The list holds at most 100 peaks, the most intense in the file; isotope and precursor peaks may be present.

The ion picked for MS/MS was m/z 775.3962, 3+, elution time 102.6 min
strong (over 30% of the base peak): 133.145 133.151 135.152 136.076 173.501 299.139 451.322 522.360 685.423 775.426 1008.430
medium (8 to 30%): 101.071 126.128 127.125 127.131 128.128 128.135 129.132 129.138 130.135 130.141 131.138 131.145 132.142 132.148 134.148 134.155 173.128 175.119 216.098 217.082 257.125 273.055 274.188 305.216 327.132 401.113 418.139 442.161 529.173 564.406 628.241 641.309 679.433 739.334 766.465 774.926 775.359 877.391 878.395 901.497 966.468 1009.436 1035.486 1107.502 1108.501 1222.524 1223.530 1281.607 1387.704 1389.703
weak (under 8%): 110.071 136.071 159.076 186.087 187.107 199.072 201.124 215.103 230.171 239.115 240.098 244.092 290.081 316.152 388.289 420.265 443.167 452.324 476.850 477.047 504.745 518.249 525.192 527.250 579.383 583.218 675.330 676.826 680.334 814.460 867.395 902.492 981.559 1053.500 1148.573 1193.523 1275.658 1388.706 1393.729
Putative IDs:
1. VDQSLHTNASLDAASEYAK[+304.2071] 99%
Elemental formula: C93[13C]7H159N25[15N]2O36
Theoretical neutral mass: 2323.1617 Da
Precursor error: +2.2 ppm
Matched intensity: 51%
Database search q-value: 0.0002
Species: Mus musculus
Order taken from the database: V1-D2, Q3-H6, T7-A9, L11-D12
Fragment assignments:
ion	m/z
y(1)	451.322
immonium Y	136.076
y(2)	522.360
y(3)	685.423
reporter ion	133.145
reporter ion	133.151
reporter ion	135.152
reporter ion	130.141
reporter ion	128.128
reporter ion	128.135
reporter ion	131.138
reporter ion	132.142
reporter ion	134.148
reporter ion	131.145
b(12)^2	641.309
reporter ion	134.155
reporter ion	130.135
reporter ion	132.148
reporter ion	129.132
reporter ion	127.131
reporter ion	127.125
b(9)	966.468
y(5)	901.497
reporter ion	126.128
reporter ion	129.138
immonium Q	101.071
cleaved tag	305.216
b(10)-H2O	1035.486
b(12)	1281.607
b(10)	1053.500
b(6)	680.334
b(2)	215.103
a(2)	187.107
y(4)	814.460
SLD internal	316.152
b(10)-H2O^2	518.249
y(1) M+1	452.324
b(11)-H2O	1148.573
b(13)^2	676.826
b(10)^2	527.250
immonium H	110.071

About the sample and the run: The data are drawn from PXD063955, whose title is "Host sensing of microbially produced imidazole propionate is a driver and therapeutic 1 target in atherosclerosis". The sample comes from Mus musculus. Digestion of the proteins employed trypsin. MS/MS on Orbitrap Fusion, fragmentation by HCD.